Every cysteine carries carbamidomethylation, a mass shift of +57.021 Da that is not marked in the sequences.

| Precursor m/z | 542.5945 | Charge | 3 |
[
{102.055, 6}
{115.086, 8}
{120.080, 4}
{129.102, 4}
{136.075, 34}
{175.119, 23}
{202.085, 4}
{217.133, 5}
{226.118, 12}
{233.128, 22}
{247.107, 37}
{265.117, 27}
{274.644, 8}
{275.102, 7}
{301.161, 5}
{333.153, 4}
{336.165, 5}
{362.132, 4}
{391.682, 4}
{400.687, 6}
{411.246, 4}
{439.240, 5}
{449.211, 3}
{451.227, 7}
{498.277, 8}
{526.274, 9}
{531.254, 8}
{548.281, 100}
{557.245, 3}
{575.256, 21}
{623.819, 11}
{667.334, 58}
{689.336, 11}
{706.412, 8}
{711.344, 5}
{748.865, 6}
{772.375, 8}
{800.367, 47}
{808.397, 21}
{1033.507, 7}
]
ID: EYSGRPQPYPFER [99%]
Modifications: none; Elemental formula: C74H104N20O22; Theoretical neutral mass: 1624.7634 Da; Precursor error: -1.1 ppm; Matched intensity: 75%; Order not shown by the fragments: G4-R5, P6-Q7, F11-E12
Assignments: 548.281 = y4, 667.334 = y11 2+, 800.367 = b7-H2O, 136.075 = imm Y, 265.117 = a2, 175.119 = y1, 808.397 = y6, 575.256 = b5-H2O, 226.118 = y3 2+, 623.819 = y10 2+, 531.254 = y4-NH3, 274.644 = y4 2+, 275.102 = b2-H2O, 1033.507 = y8, 451.227 = y3, 400.687 = b7-H2O 2+, 748.865 = y12 2+, 102.055 = a1, 301.161 = internal SGR, 439.240 = internal GRPQ, 711.344 = y5, 120.080 = imm F, 362.132 = b3-H2O, 449.211 = b8-H2O 2+

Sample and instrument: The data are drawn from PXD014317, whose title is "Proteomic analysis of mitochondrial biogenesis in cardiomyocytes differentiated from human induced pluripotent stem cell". Species listed for the study: Homo sapiens and Mus musculus. The peptides come from proteins digested with trypsin. MS/MS acquired on Q Exactive.